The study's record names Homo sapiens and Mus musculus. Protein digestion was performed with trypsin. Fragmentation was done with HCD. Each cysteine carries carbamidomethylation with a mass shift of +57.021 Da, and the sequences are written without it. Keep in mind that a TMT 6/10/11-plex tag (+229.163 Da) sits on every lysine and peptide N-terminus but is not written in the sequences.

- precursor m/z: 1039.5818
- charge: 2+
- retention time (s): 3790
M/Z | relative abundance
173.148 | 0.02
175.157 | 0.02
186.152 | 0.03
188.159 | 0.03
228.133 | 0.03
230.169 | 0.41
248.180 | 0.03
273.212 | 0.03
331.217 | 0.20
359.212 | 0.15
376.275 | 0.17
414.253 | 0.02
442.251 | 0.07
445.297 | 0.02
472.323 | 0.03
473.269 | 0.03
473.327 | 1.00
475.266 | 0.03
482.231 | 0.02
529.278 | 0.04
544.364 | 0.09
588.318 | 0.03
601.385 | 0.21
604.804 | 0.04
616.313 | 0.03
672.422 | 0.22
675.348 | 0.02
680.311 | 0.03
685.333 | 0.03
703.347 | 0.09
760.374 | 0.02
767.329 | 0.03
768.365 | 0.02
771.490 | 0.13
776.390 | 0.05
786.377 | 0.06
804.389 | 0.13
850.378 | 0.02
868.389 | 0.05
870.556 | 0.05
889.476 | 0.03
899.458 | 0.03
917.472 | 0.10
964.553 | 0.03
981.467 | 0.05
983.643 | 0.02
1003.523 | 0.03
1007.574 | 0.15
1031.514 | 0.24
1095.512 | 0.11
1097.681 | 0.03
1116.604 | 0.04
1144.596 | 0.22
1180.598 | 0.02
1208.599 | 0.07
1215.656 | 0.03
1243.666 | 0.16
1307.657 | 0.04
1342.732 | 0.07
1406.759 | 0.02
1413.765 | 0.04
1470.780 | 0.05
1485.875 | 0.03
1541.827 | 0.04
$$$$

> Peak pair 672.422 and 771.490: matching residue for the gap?
Subtraction gives 99.068, which matches the residue mass of valine (V) (99.068).

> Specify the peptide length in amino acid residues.
The peptide has 16 residues.

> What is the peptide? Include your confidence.
EM(ox)SSSTLNLVVAGAPK (confidence 0.99)

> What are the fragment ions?
  228.133 LN internal
  230.169 tag ion
  331.217 a1
  359.212 b1
  376.275 y1
  442.251 b2-CH4SO
  473.327 y2
  529.278 b3-CH4SO
  544.364 y3
  601.385 y4
  616.313 b4-CH4SO
  672.422 y5
  680.311 b4
  703.347 b5-CH4SO
  771.490 y6
  804.389 b6-CH4SO
  850.378 b6-H2O
  868.389 b6
  870.556 y7
  917.472 b7-CH4SO
  981.467 b7
  983.643 y8
  1007.574 precursor-CH4SO 2+
  1031.514 b8-CH4SO
  1095.512 b8
  1097.681 y9
  1144.596 b9-CH4SO
  1180.598 a9
  1208.599 b9
  1243.666 b10-CH4SO
  1307.657 b10
  1342.732 b11-CH4SO
  1413.765 b12-CH4SO
  1485.875 y13
  1541.827 b14-CH4SO

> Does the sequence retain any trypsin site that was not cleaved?
No missed cleavages.

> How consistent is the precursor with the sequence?
Referenced to the computed m/z of 1039.5820, the error is -0.2 ppm.